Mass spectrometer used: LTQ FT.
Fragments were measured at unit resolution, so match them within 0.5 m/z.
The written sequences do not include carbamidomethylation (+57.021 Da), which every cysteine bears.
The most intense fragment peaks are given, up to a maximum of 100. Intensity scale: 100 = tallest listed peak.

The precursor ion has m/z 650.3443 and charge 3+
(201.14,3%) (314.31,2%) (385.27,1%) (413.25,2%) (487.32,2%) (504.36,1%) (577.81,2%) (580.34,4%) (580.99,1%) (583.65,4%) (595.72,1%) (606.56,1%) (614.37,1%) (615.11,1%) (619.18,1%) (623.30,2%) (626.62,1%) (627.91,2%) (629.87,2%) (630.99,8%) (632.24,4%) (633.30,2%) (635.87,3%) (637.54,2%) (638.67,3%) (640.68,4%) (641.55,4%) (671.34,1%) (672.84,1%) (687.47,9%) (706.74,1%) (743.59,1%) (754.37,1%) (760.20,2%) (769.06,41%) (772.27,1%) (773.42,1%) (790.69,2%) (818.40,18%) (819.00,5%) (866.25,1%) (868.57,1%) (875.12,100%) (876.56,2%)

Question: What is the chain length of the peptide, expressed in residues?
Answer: Number of residues: 17.

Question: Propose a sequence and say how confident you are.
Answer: {"TVLVYLTDANADRLCPK": 0.99}

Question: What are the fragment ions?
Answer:
y10++ 580.34
y11++ +T 630.99
y12++ +L 687.47
y13++ +Y 769.06
y14++ +V 818.40
y15++ +L 875.12
b2 +TV 201.14
b7 790.69

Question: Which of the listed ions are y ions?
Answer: y10, y11, y12, y13, y14 and y15.

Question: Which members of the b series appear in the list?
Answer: b2 and b7.

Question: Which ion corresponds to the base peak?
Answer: Identity of m/z 875.12: y15++ - the last 15 residues (LVYLTDANADRLCPK), charge 2+.